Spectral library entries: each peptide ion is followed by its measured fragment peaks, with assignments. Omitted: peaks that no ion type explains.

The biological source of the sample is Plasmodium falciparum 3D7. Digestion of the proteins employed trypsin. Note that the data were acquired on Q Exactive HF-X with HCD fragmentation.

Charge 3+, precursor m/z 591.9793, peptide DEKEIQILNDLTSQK
129.103 100 y1-H2O
147.113 24 y1
343.162 14 int(LND)
362.207 28 y3
371.191 10 int(EIQ)
372.186 12 b6²⁺
444.213 9 int(NDLT)
463.253 34 y4
484.205 12 b4-H2O
499.290 8 int(KEIQ)
502.215 22 b4
576.335 33 y5
615.301 27 b5
691.365 23 y6
726.333 18 b6-NH3
743.359 48 b6
788.382 14 y7-NH3
805.408 87 y7
856.443 41 b7
918.494 31 y8
1031.576 9 y9
Reliability: 99%

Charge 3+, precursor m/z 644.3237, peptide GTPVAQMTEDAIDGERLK
147.113 22 y1
159.077 28 b2
238.119 12 b3-H2O
268.167 24 int(PVA)
301.686 9 y5²⁺
331.144 8 int(AQM)
346.126 10 int(TED)
396.225 25 int(PVAQ)
415.742 10 y7²⁺
416.301 10 y3
451.264 10 y8²⁺
527.266 19 int(PVAQM)
591.638 18 y16³⁺
591.969 23 y16³⁺ M+1
602.365 70 y5
717.391 100 y6
788.888 64 y14²⁺
830.479 31 y7
901.516 28 y8
1016.541 22 y9
1145.587 20 y10
1246.636 27 y11
1377.667 20 y12
1576.784 5 y14
Reliability: 99%

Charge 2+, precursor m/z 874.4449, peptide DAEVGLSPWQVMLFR
159.077 35 a2
175.120 13 y1
183.114 10 int(LS-H2O)
187.072 69 b2
201.124 12 int(LS)
229.119 8 int(EV)
286.139 9 int(EVG)
288.120 8 a3
316.115 83 b3
322.186 9 y2
412.198 8 int(PWQ)
415.184 9 b4
435.276 7 y3
444.209 7 a5
472.204 20 b5
511.268 6 int(PWQV)
538.786 5 y8²⁺
539.290 7 y8²⁺ M+1
566.313 15 y4
585.291 7 b6
793.443 9 y6
1076.575 100 y8
1163.606 92 y9
1276.693 14 y10
1333.715 71 y11
Reliability: 99%